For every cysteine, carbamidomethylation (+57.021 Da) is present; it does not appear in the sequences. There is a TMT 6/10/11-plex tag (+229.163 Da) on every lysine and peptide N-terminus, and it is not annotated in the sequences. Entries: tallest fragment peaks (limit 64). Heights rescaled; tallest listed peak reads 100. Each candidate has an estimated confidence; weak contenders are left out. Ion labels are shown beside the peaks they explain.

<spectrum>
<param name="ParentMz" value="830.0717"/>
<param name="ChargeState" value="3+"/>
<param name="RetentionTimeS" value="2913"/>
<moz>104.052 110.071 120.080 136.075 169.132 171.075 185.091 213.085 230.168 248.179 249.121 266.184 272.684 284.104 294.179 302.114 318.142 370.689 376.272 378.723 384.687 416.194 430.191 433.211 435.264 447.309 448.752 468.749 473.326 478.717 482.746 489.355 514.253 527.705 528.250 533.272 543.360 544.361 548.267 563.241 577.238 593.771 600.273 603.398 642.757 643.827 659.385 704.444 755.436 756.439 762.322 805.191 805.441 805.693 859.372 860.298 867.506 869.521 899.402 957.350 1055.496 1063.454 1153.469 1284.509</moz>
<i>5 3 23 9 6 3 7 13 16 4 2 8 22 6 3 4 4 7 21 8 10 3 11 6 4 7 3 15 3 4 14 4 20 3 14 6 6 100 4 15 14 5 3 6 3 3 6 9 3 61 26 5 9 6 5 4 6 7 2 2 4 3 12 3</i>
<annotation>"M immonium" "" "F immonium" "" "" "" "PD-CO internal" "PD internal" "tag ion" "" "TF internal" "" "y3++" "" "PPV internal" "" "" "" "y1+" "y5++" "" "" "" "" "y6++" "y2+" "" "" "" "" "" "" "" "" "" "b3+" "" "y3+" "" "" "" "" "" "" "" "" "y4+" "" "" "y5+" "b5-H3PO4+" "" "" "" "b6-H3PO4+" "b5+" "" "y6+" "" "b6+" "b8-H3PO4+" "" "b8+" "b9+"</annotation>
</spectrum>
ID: TSDCS(+79.97)PPVMSTFLPDPAK
ID confidence: high, 98%
Molecular formula: C100[13C]8H173N22[15N]2O36PS2
Calculated mass: 2487.1832 Da
Mass error: +4.0 ppm
Bond coverage: 11 of 17
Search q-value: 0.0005

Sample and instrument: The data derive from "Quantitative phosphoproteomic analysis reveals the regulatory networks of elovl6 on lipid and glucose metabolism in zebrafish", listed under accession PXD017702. The biological source of the sample is Danio rerio. Liver lysis in 8 M urea, trypsin digestion, TMT labelling and pooling, high-pH reverse-phase fractionation into 6 fractions, IMAC phosphopeptide enrichment; nanoLC (EASY-nLC 1000) Q Exactive Plus DDA, HCD. Digested with trypsin. Fragmentation was carried out by HCD, with Q Exactive Plus as the instrument.